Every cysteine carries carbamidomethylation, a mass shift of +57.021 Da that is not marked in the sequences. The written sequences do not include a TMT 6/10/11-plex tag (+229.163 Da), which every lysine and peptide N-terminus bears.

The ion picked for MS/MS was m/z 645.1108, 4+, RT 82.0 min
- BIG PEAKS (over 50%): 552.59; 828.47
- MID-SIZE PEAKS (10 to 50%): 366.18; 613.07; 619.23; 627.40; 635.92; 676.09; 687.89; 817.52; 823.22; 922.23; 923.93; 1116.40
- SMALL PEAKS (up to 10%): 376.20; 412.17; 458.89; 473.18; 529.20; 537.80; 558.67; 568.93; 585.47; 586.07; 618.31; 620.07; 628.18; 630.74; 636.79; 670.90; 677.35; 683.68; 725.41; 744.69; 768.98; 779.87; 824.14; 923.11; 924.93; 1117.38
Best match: ALDFFVPALHYEVDAQRK (99%)
Calculated monoisotopic mass: 2576.4157 Da | Error: -0.6 ppm | Matched intensity: 74% | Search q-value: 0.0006 | From protein: Serine/threonine-protein kinase ULK3 (Ulk3, Q3U3Q1) | Organism: Mus musculus
Ions assigned: 366.18 = y4^2, 376.20 = y1, 458.89 = y9^3, 473.18 = y6^2, 529.20 = b3, 537.80 = y7^2, 552.59 = y12^3, 619.23 = y8^2, 670.90 = b10^2, 676.09 = b4, 683.68 = y15^3, 687.89 = y9^2, 779.87 = y11^2, 823.22 = b5, 824.14 = b5 M+1, 828.47 = y12^2, 922.23 = b6, 923.11 = b6 M+1, 923.93 = b14^2

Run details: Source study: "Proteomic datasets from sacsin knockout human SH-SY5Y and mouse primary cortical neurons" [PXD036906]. The analysed material came from Mus musculus. Proteins were cut into peptides with trypsin. Dissociation method: CID. Fragment tolerance: 0.5 m/z.